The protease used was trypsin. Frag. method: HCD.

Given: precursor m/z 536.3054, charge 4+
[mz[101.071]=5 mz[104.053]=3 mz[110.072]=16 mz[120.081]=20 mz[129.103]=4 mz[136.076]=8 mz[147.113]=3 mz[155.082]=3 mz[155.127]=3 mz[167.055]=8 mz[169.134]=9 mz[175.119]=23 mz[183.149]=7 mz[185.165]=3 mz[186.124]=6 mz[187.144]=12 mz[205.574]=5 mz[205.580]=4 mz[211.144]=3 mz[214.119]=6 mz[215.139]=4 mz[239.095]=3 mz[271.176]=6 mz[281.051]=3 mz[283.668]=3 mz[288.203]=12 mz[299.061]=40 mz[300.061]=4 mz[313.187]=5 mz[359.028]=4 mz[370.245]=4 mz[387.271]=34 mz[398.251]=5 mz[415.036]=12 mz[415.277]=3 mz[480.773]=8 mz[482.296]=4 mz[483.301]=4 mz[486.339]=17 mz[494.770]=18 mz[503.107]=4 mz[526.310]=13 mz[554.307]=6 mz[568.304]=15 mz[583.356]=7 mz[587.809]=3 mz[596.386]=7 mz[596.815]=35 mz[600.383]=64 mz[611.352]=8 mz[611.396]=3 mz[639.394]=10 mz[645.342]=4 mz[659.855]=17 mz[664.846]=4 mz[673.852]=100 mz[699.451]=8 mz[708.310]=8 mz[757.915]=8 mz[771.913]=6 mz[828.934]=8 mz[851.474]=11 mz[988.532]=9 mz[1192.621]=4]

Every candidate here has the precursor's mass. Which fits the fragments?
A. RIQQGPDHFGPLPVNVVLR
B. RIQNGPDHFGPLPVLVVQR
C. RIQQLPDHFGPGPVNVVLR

Answer: C

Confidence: 0.99
Peaks accounted for:
101.071 Imm-Q
110.072 Imm-H
120.081 Imm-F
155.082 internal-GP
175.119 y1
183.149 internal-LP-CO
186.124 internal-VN-CO
211.144 internal-LP
214.119 internal-VN
271.176 y2-NH3
288.203 y2
313.187 internal-VNV
370.245 y3-NH3
387.271 y3
398.251 b3
486.339 y4
494.770 b8++
526.310 b4
568.304 b9++
583.356 y5-NH3
587.809 b10-H2O++
596.815 b10++
600.383 y5
611.396 a5
639.394 b5
645.342 b11++
664.846 b12-H2O++
673.852 b12++
699.451 y6
771.913 b14++
828.934 b15++
851.474 b7
988.532 b8
1192.621 b10